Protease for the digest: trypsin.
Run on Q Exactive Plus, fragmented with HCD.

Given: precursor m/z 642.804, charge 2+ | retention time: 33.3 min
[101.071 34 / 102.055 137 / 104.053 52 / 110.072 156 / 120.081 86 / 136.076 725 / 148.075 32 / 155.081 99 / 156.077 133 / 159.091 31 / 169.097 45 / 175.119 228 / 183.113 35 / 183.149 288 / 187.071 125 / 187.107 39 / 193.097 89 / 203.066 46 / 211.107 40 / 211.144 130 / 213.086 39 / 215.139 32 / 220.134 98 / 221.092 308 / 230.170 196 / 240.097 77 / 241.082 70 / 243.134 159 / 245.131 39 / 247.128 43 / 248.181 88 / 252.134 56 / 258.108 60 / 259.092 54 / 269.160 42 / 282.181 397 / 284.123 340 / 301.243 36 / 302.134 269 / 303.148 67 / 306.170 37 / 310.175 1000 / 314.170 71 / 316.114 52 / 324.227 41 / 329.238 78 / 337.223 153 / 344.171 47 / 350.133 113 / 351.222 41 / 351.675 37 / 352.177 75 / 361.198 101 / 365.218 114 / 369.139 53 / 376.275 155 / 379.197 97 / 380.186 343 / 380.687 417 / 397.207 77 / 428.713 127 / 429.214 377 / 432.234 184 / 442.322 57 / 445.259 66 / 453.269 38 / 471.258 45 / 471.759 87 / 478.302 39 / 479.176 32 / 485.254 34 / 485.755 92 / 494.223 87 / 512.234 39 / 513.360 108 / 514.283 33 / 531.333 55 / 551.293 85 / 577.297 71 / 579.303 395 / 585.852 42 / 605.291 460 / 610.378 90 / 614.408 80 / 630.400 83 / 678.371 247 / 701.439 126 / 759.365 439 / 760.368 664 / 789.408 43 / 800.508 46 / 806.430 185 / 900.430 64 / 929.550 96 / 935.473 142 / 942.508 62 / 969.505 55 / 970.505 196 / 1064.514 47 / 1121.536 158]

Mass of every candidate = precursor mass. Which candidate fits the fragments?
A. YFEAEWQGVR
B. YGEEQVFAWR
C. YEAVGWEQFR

It is B, YGEEQVFAWR.

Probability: 99%
Peak identities: 101.07 immonium Q, 102.06 immonium E, 120.08 immonium F, 136.08 immonium Y, 159.09 immonium W, 175.12 y1, 193.10 a2, 221.09 b2, 316.11 GEE internal, 344.17 y2-NH3, 350.13 b3, 361.20 y2, 432.23 y3, 479.18 b4, 579.30 y4, 678.37 y5, 789.41 y6-NH3, 806.43 y6, 935.47 y7, 1064.51 y8, 1121.54 y9